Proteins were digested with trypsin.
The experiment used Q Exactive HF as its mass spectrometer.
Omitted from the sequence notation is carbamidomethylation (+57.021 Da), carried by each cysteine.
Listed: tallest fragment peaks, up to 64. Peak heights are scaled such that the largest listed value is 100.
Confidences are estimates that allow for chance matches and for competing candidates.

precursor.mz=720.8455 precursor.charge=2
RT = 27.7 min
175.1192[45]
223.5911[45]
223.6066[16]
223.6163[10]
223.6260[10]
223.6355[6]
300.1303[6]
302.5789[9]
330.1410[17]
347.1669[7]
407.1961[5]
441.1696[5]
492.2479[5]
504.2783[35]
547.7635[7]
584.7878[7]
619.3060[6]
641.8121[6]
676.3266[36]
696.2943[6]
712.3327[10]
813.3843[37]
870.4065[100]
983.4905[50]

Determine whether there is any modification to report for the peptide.
Negative.

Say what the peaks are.
175.1192 -> y1 | 504.2783 -> y4 | 619.3060 -> y5 | 676.3266 -> y6 | 813.3843 -> y7 | 407.1961 -> y7++ | 870.4065 -> y8 | 983.4905 -> y9 | 492.2479 -> y9++ | 584.7878 -> y11++ | 641.8121 -> y12++ | 330.1410 -> b4 | 547.7635 -> y10-NH3++ | 441.1696 -> b5-NH3 | 712.3327 -> parent-NH3++ | 300.1303 -> internal-NGQ

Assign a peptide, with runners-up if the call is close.
GTNGQLGHGDTIDR (confidence 99%)